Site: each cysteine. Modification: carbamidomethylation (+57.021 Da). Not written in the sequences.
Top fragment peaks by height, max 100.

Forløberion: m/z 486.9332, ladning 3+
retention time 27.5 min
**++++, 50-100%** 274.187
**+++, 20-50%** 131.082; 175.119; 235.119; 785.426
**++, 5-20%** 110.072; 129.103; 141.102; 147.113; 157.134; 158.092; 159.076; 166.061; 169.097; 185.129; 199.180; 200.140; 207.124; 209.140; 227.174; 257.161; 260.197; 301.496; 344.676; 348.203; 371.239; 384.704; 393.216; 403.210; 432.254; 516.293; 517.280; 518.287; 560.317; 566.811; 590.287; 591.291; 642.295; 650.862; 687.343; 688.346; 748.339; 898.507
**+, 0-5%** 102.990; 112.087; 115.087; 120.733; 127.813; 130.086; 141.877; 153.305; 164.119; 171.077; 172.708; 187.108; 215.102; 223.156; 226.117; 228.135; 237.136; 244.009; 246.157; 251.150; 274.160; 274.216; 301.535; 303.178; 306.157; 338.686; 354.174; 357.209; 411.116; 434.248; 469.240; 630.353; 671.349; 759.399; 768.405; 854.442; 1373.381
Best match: SAPAPHLPQQSVAR
Conf.: 0.99
Modifications: none
Elemental formula: C63H103N21O19
Monoisotopic mass: 1457.7739 Da
Precursor mass error: +2.6 ppm
Matched intensity: 35%
Bonds covered: 9 of 13
Observed mass: 1457.778 Da
Stretches of unproven order: S1-A2, P3-A4, P8-Q9, S11-V12
Fragment ions:
175.119  y1
246.157  y2
432.254  y4
560.317  y5
785.426  y7
393.216  y7^2+
898.507  y8
518.287  y9^2+
566.811  y10^2+
650.862  y12^2+
159.076  b2
158.092  y1-NH3
671.349  y6-NH3
768.405  y7-NH3
384.704  y7-NH3^2+
131.082  a2
228.135  a3
306.157  int(APH)
348.203  int(PHL)
403.210  int(PAPH)
516.293  int(PAPHL)
110.072  immonium H
112.087  immonium R-NH3

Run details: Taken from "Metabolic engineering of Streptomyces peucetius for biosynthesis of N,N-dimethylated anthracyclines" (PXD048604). The sample is from Streptomyces peucetius subsp. caesius. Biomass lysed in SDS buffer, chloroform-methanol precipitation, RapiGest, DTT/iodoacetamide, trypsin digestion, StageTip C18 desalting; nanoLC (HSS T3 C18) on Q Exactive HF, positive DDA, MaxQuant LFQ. The peptides result from digestion with trypsin. The peptide ions were fragmented by HCD; the mass spectrometer was Q Exactive HF.